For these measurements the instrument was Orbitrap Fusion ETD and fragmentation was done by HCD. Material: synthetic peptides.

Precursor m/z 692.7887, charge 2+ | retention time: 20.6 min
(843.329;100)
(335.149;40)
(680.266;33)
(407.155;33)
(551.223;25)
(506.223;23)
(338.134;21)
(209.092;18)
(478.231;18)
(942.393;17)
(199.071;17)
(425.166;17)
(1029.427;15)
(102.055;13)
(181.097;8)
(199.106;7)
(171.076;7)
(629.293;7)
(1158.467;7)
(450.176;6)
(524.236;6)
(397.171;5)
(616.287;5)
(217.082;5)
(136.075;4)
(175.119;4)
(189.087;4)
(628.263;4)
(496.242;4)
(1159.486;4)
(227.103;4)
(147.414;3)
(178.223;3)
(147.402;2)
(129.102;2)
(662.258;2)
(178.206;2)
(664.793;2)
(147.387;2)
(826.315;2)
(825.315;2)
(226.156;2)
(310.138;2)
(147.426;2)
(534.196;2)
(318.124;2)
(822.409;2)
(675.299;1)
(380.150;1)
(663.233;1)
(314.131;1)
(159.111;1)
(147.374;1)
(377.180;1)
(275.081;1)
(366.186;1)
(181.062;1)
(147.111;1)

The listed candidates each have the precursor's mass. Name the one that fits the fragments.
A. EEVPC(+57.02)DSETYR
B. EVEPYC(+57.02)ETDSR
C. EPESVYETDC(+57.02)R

Pick C, EPESVYETDC(+57.02)R.

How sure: 0.99
Peaks accounted for: a1 (102.06), Imm-Y (136.08), y1 (175.12), int(ES-CO) (189.09), int(ES-H2O) (199.07), a2 (199.11), b2-H2O (209.09), int(ES) (217.08), b2 (227.10), int(PES) (314.13), y2-NH3 (318.12), y2 (335.15), b3-H2O (338.13), b4-H2O (425.17), y3 (450.18), b5-H2O (524.24), y4-NH3 (534.20), y4 (551.22), y10^2 (628.26), y5-H2O (662.26), y5-NH3 (663.23), y5 (680.27), y6-H2O (825.32), y6-H2O+i (826.32), y6 (843.33), y7 (942.39), y8 (1029.43), y9 (1158.47), y9+i (1159.49)